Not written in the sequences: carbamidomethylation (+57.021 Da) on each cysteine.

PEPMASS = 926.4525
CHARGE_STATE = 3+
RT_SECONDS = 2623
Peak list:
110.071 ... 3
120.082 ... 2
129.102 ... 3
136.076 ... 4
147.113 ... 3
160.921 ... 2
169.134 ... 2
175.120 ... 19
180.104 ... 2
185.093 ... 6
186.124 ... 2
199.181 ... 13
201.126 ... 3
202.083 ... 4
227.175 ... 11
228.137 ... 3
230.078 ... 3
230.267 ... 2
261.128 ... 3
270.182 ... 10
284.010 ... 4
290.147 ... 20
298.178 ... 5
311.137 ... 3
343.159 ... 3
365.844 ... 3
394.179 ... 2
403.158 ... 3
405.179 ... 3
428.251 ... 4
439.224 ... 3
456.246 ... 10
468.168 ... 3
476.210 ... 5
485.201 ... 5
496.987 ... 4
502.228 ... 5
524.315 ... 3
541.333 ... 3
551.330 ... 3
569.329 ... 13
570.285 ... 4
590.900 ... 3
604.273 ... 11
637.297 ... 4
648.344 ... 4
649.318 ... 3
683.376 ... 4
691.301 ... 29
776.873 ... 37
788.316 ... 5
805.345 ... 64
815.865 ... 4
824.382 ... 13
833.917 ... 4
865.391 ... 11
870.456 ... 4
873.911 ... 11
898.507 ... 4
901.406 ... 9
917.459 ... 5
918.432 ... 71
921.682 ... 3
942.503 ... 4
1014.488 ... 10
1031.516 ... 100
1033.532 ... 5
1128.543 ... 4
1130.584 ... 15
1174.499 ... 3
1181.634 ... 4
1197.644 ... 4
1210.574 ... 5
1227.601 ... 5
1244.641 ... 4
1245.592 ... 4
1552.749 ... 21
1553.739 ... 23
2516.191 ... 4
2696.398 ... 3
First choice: LIDNLNSSDSSVSSNNVLLNSQADDR (confidence 99%)
Modified residues: none; Chemical formula: C111H185N35O48; Precursor mass error: +8.8 ppm; Backbone bonds with an ion: 16 of 25; Species: Homo sapiens; Neutral mass: 2776.336 Da
Identified fragments: 175.120 is y1 | 199.181 is a2 | 202.083 is internal NS | 227.175 is b2 | 228.137 is internal NL | 230.078 is internal DN | 290.147 is y2 | 403.158 is internal SSNN | 405.179 is y3 | 428.251 is a4 | 439.224 is b4-NH3 | 456.246 is b4 | 476.210 is y4 | 541.333 is a5 | 569.329 is b5 | 604.273 is y5 | 683.376 is b6 | 691.301 is y6 | 788.316 is y7-NH3 | 805.345 is y7 | 901.406 is y8-NH3 | 918.432 is y8 | 1014.488 is y9-NH3 | 1031.516 is y9 | 1130.584 is y10 | 1227.601 is b12-H2O | 1244.641 is y11 | 1245.592 is b12

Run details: Species: Homo sapiens. Digestion was done with trypsin. MS2 fragmentation method: HCD.